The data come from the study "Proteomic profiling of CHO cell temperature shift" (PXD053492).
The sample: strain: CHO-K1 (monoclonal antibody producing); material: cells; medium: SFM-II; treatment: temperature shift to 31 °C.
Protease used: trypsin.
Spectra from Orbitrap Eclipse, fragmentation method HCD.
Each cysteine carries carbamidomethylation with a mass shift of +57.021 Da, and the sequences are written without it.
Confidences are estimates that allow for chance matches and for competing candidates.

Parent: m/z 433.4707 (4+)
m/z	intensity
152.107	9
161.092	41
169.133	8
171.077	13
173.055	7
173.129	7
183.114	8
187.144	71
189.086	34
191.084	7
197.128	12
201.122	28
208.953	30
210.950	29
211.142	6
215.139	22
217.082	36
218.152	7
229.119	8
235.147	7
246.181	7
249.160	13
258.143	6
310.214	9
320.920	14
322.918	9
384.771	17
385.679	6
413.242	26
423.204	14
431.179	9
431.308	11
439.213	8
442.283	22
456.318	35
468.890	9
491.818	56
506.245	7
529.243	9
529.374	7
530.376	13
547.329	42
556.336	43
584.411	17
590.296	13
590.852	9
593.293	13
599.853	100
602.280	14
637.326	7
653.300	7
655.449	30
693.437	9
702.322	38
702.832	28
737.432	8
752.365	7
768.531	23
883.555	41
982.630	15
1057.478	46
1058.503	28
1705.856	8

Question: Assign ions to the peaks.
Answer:
187.144	a2
197.128	b2-H2O
215.139	b2
258.143	y2-H2O
310.214	b3-H2O
423.204	y6²⁺
439.213	y3
506.245	y12³⁺
529.243	y8²⁺
593.293	y9²⁺
602.280	y4
702.322	y11²⁺
1057.478	y8

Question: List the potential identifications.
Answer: LTLSMKPDDKYYEK
Probability correct: 0.99
Probable second peptide in the scan: TSEVDLAKPLVK (3+), giving b2 189.086, y2 246.181, y4 456.318, y5 584.411, y6 655.449, y7 768.531, y8 883.555, y9 982.630